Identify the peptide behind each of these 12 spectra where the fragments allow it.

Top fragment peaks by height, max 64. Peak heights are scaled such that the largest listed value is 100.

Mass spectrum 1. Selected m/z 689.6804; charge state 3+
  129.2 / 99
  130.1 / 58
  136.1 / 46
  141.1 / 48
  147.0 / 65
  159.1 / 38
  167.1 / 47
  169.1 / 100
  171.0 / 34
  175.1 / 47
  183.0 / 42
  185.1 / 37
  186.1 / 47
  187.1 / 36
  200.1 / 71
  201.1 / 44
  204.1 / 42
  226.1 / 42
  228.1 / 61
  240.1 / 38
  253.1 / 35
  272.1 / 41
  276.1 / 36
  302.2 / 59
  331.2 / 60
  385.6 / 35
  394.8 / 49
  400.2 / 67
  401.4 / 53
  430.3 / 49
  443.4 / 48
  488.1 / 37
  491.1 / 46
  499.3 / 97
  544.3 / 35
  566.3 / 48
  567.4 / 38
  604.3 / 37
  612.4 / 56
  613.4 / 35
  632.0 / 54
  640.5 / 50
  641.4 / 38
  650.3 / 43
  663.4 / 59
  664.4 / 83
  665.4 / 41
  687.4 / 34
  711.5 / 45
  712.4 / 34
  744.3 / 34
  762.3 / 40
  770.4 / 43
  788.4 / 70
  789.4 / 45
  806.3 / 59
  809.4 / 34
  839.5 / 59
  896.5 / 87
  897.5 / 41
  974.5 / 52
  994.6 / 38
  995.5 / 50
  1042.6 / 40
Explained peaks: y1 +K = 147.0 | y3 +PS = 331.2 | y7 = 809.4 | y10 +GGA = 994.6 | b4 = 491.1 | b5 +L = 604.3 | b7 +TT = 806.3 | b9 +PA = 974.5 | y4-H3PO4 = 400.2 | y5-H3PO4 = 499.3 | y7-H3PO4 = 711.5 | y9-H3PO4 = 839.5 | y6-H3PO4 or b18+++ = 612.4
Peptide: THHDLTTPAVGGAVLVS[+79.9663]PSK
Assignment confidence: very high
Not ruled out: -
Modified residues: phosphorylation on S17
Monoisotopic mass: 2066.0198 Da
Mass error: -0.2 ppm

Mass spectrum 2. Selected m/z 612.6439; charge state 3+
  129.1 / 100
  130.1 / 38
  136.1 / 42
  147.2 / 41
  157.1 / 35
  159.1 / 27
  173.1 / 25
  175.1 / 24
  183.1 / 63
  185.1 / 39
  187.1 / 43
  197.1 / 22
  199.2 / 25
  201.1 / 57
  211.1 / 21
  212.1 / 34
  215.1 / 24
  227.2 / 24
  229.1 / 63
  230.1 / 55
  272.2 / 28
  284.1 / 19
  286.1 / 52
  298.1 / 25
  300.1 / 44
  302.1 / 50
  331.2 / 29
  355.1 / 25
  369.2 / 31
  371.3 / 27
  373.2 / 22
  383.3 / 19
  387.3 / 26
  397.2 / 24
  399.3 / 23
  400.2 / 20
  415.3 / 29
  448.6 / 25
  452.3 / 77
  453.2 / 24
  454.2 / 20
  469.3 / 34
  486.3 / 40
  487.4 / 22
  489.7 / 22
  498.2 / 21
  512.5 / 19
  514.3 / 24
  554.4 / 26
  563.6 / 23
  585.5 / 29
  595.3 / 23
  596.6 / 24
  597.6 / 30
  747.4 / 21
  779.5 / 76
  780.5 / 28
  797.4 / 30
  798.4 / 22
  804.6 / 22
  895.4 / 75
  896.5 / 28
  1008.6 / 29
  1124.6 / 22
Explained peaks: y1 +K = 147.2 | y3 +PS = 331.2 | y4 +S[+79.9663] = 498.2 | y8 = 895.4 | y8++ = 448.6 | y9++ +K = 512.5 | y10 +T = 1124.6 | y15++ = 804.6 | b2 +LD = 229.1 | b3 +G = 286.1 | b4 +E = 415.3 | y1-H2O = 129.1 | y8-H3PO4++ = 399.3 | b2-H2O = 211.1 | b4-H2O = 397.2 | a2 = 201.1 | y8 isotope = 896.5
Peptide: LDGELAITKPNVSS[+79.9663]PSK
Assignment confidence: high
Not ruled out: LDGELAITKPNVSSPS[+79.9663]K (very low)
Modified residues: phosphorylation on S14
Monoisotopic mass: 1834.9078 Da
Mass error: +1.1 ppm

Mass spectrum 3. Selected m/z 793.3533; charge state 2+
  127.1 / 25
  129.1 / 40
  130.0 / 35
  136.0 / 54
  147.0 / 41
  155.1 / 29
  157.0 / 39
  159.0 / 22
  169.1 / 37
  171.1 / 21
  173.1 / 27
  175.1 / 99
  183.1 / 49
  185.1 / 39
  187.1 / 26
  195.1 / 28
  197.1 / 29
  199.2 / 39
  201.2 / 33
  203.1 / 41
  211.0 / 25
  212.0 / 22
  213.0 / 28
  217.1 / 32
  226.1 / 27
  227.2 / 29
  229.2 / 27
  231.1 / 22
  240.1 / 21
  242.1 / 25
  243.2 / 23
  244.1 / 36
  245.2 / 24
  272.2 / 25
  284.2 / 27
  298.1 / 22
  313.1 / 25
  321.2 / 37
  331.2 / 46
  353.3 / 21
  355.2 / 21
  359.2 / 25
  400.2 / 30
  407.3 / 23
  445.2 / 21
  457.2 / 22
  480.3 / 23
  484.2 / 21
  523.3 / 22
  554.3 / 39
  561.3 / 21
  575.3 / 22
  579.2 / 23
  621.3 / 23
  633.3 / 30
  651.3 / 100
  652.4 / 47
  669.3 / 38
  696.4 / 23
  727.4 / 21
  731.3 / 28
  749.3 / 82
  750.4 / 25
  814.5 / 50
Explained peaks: y1 +K = 147.0 | y3 +PS = 331.2 | y7 = 749.3 | b2 +AM = 203.1 | b6 = 575.3 | y1-H2O = 129.1 | y4-H3PO4 = 400.2 | y6-H3PO4 = 554.3 | y7-H3PO4 = 651.3 | y7-H2O = 731.3 | y8-H3PO4 = 814.5 | b2-H2O = 185.1 | b3-H2O = 298.1 | a2 = 175.1 | imm(Y) = 136.0 | y7 isotope = 750.4
Peptide: AMLDSGVYPPGS[+79.9663]PSK
Assignment confidence: very high
Not ruled out: -
Modified residues: phosphorylation on S12
Monoisotopic mass: 1584.6895 Da
Mass error: +1.6 ppm

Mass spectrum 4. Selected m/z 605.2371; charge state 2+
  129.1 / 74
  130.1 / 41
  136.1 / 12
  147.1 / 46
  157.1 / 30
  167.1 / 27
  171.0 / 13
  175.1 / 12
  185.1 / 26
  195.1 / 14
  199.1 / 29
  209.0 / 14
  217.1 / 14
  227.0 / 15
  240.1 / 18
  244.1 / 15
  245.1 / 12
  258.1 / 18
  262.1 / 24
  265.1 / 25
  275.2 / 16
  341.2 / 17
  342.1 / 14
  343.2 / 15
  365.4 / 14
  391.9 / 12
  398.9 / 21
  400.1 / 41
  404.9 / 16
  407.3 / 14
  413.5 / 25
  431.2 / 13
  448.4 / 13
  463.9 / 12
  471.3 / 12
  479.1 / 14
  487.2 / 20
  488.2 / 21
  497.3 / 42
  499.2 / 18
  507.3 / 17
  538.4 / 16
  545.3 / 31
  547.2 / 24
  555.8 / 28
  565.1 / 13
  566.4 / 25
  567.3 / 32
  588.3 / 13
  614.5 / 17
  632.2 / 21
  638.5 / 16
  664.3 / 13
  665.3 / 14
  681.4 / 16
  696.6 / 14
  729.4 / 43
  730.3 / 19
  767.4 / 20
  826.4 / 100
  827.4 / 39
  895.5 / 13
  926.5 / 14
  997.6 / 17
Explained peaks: y1 +K = 147.1 | y2 +D = 262.1 | y4 +PE = 488.2 | y5 +G = 545.3 | y6 +S = 632.2 | y7 +P = 729.4 | y9++ +PS[+79.9663] = 497.3 | b2 +ES = 217.1 | y1-H2O = 129.1 | b2-H2O = 199.1 | b6-H3PO4 = 567.3 | y7 isotope = 730.3
Peptide: ESPS[+79.9663]PSGPEDK
Assignment confidence: very high
Not ruled out: -
Modified residues: phosphorylation on S4
Monoisotopic mass: 1208.4598 Da
Mass error: -0.1 ppm

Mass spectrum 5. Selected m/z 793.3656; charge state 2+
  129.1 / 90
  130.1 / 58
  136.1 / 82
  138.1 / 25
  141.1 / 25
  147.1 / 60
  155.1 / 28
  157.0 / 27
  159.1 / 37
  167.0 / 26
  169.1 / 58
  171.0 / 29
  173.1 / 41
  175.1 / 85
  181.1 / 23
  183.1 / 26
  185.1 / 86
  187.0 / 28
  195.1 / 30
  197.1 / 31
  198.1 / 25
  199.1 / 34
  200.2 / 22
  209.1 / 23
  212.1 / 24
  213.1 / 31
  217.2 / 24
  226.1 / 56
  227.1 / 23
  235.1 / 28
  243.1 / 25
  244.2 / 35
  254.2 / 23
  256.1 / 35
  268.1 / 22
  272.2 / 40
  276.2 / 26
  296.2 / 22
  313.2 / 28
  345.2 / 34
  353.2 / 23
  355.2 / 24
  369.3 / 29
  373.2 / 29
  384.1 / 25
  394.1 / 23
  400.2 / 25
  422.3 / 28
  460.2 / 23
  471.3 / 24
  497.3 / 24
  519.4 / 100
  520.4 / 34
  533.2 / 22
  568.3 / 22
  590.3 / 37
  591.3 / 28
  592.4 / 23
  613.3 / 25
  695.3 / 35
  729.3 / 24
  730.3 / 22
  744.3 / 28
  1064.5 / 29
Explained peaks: none made
Peptide: no peptide assigned

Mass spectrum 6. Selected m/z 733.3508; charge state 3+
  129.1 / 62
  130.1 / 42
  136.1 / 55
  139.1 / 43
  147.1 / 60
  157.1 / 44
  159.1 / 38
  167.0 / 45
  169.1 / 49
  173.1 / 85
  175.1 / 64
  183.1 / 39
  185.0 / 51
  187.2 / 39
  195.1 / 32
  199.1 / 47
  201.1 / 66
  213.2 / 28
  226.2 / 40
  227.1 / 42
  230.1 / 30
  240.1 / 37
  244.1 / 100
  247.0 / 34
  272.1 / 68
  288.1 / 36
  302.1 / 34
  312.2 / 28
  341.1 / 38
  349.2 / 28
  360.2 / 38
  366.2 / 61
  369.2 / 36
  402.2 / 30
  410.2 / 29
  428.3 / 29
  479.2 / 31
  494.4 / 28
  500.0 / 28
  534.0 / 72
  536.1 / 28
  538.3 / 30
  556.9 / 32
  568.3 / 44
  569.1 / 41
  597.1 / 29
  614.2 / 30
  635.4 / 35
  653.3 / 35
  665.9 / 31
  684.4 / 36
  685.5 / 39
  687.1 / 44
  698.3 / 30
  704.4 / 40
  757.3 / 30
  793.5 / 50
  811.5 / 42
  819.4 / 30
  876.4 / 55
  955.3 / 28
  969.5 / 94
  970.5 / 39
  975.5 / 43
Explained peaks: y1 +K = 147.1 | y2 +P = 244.1 | y4 +SA = 402.2 | y7 +LLE = 757.3 | y9 +PD = 969.5 | y10++ +P = 534.0 | b3 +LDH = 366.2 | b4 +L = 479.2 | b4++ = 240.1 | b6 +SS = 653.3 | y12-H3PO4++ = 597.1 | b3-NH3 = 349.2 | a2 = 201.1 | a5 = 538.3 | b8 or y17-H3PO4++ = 811.5 | y9 isotope = 970.5
Peptide: LDHLSSSAPGS[+79.9663]PPDLLESAPK
Assignment confidence: high
Not ruled out: LDHLSSS[+79.9663]APGSPPDLLESAPK (very low)
Modified residues: phosphorylation on S11
Monoisotopic mass: 2197.0304 Da
Mass error: +0.1 ppm

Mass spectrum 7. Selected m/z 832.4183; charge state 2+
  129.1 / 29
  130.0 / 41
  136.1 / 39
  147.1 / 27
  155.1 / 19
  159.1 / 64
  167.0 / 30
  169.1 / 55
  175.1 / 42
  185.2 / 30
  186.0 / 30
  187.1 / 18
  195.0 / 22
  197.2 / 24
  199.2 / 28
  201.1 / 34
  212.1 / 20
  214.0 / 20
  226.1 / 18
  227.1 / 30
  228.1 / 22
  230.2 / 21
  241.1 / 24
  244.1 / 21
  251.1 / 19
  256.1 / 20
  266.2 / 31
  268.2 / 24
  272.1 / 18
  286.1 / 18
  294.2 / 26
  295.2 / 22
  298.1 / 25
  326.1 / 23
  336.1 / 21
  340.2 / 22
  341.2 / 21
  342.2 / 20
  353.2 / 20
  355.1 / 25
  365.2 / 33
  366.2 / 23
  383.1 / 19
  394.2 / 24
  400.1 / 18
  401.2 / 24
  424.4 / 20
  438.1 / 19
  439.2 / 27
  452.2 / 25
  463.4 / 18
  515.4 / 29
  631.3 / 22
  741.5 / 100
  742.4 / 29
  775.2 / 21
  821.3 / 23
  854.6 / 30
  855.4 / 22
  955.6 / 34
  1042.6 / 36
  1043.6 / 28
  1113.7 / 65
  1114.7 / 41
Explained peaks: y1 +R = 175.1 | y4 +LVQ = 515.4 | y6 +PE = 741.5 | y7 +L = 854.6 | y8 +T = 955.6 | y9 +S = 1042.6 | y10 +A = 1113.7 | b2-H3PO4 = 256.1 | b2-H2O = 336.1 | b3-H3PO4 = 353.2 | b4-H3PO4 = 452.2 | a2 = 326.1 | y6 isotope = 742.4 | y9 isotope = 1043.6 | y10 isotope = 1114.7
Peptide: WS[+79.9663]PVASTLPELVQR with an M+1 precursor
Assignment confidence: very high
Not ruled out: -
Modified residues: phosphorylation on S2
Monoisotopic mass: 1661.8178 Da

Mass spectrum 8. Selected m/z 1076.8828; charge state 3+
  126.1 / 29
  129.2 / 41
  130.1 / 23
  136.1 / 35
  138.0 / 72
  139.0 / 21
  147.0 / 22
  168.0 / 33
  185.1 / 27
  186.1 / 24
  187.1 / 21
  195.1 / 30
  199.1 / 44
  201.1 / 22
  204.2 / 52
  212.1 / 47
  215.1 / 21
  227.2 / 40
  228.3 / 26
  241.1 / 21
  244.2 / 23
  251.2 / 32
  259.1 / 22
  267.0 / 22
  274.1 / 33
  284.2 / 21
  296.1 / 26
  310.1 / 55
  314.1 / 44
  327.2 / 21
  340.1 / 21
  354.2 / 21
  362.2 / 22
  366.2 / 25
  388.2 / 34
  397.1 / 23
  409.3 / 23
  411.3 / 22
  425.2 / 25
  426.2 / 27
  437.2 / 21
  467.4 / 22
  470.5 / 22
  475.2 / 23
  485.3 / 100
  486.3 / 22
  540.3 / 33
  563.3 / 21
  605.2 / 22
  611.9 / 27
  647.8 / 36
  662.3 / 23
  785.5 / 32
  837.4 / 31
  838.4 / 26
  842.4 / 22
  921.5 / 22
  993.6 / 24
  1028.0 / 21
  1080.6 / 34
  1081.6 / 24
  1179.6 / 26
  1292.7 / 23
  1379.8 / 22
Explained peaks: none made
Peptide: not identified

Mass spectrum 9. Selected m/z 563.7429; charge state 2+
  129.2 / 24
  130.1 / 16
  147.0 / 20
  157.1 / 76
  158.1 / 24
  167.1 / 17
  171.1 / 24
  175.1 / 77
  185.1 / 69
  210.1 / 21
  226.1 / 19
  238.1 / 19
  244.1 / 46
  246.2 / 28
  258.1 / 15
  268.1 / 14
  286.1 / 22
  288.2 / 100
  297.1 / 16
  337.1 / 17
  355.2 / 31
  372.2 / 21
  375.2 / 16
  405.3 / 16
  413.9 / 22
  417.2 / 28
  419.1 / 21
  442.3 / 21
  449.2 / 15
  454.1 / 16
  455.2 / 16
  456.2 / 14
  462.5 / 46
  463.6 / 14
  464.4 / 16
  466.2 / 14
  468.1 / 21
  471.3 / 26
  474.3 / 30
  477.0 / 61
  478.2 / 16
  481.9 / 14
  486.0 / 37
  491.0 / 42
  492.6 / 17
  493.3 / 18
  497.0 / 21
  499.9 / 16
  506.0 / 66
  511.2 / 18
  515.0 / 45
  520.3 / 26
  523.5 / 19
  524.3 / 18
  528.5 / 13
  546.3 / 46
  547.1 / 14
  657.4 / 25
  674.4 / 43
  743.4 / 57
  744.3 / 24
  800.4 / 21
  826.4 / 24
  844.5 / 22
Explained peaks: y1 +R = 175.1 | y2 +I = 288.2 | y9++ = 520.3 | b2 +SP = 185.1 | b3 +T = 286.1 | y7-H3PO4 = 743.4 | y8-H3PO4 = 844.5 | b2-H2O = 167.1 | b3-H2O = 268.1 | a2 = 157.1 | a3 = 258.1 | parent-H3PO4++ = 515.0 | y7-H3PO4 isotope = 744.3
Peptide: SPTVDS[+79.9663]GDIR
Assignment confidence: high
Not ruled out: SPT[+79.9663]VDSGDIR (very low)
Modified residues: phosphorylation on S6
Monoisotopic mass: 1125.4703 Da
Mass error: +0.8 ppm

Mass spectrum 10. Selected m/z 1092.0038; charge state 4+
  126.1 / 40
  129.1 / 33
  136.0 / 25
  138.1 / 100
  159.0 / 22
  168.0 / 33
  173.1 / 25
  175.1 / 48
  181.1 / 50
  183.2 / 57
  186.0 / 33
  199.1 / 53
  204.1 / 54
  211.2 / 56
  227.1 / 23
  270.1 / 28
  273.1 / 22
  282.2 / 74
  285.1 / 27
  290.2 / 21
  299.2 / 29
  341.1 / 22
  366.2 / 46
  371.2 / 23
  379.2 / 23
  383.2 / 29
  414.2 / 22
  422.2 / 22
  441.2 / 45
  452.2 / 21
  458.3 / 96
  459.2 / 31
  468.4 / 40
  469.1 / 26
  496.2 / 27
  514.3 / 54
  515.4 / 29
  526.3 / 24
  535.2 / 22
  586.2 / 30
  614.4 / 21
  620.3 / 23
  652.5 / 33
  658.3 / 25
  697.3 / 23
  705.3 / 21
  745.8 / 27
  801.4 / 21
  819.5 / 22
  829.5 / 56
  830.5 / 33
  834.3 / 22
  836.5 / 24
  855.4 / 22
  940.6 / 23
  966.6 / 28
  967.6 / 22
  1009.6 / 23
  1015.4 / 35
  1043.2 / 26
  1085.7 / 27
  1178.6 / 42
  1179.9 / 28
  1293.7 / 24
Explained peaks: none made
Peptide: no peptide assigned

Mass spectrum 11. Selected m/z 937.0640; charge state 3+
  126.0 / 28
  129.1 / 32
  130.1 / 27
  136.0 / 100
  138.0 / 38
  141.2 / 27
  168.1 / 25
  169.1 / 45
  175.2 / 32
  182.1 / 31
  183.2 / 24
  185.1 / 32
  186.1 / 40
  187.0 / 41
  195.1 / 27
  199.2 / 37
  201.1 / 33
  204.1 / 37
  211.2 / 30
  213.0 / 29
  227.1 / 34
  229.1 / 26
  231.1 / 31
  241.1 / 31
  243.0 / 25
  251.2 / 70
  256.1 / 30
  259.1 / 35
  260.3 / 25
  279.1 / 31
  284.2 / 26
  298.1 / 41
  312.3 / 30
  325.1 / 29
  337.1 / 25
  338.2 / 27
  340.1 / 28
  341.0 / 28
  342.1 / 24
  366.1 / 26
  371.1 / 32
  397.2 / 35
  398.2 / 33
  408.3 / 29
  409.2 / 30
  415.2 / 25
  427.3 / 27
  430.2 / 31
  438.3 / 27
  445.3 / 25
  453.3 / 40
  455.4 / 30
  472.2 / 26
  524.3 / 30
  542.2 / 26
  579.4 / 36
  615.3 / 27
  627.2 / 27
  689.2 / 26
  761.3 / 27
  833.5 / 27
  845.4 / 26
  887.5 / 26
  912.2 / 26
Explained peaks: none made
Peptide: no reliable match

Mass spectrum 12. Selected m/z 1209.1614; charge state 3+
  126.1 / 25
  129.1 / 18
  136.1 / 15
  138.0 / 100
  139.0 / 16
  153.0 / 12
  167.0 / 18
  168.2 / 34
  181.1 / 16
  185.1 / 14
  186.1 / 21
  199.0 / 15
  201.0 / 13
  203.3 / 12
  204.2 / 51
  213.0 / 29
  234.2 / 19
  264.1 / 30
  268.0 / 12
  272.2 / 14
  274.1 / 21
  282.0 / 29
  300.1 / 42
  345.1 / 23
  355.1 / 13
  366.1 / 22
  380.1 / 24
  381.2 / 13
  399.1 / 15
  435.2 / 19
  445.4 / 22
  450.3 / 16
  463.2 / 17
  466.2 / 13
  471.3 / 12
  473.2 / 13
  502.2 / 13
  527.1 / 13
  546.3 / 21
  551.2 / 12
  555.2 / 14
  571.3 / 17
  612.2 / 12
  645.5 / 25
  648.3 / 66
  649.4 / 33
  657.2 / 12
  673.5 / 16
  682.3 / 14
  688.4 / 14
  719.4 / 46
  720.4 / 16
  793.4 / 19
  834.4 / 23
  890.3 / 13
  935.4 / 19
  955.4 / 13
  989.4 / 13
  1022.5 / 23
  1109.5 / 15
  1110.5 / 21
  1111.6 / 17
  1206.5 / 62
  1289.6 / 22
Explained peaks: none made
Peptide: unidentified

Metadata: Origin (species): Mus musculus. For these measurements the instrument was Orbitrap Fusion Lumos. The fragment scans are low resolution (about ±0.5 m/z).